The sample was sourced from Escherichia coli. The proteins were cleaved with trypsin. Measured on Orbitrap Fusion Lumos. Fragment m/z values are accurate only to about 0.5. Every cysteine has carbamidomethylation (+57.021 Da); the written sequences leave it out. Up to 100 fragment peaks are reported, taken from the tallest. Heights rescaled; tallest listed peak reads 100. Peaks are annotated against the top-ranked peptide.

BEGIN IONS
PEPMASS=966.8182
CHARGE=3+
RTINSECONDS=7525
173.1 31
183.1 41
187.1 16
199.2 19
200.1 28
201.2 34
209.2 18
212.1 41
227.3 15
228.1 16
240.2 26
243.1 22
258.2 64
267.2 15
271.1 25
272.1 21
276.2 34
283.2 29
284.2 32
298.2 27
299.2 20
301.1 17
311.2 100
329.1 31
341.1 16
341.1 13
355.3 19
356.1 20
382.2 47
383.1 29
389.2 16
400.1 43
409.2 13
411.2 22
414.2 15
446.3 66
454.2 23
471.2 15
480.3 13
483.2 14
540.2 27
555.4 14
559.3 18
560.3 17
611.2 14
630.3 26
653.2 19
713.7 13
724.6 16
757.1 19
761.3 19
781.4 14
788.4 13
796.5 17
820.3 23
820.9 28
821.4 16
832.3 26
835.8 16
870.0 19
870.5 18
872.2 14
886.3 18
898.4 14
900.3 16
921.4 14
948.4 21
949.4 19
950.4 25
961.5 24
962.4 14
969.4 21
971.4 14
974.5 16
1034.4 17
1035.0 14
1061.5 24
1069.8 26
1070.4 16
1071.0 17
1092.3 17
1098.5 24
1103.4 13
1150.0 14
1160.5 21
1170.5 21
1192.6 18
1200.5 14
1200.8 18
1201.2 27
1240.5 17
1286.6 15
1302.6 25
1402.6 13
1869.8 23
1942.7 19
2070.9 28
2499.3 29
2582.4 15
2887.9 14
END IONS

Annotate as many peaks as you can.
y(2): 276.2
y(3): 389.2
y(4): 446.3
y(5): 559.3
y(6): 630.3
y(7): 761.3
y(8): 832.3
y(9): 961.5
y(10): 1098.5
y(12): 1240.5
y(17)(2+): 872.2
y(18)(2+): 950.4
y(20): 2070.9
y(22)(2+): 1150.0
y(23)(2+): 1200.8
y(24): 2499.3
y(27)(3+): 900.3
b(2): 201.2
b(3): 258.2
b(4): 329.1
b(5): 400.1
b(20)(2+): 969.4
b(21)(2+): 1034.4
b(22)(2+): 1069.8
b(24)(2+): 1170.5
b(2)-H2O: 183.1
b(3)-H2O: 240.2
b(4)-H2O: 311.2
b(5)-H2O: 382.2
b(17)-H2O(2+): 820.9
a(2): 173.1
a(6): 471.2
a(4) or b(7)(2+): 301.1
y(9) M+1: 962.4

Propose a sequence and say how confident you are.
EAGAAVTLDGDRAFGQVAAHEAMALGIEK 0.99

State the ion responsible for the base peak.
m/z 311.2 is due to b(4)-H2O, that is, the first 4 residues (EAGA), charge 1+ after loss of water.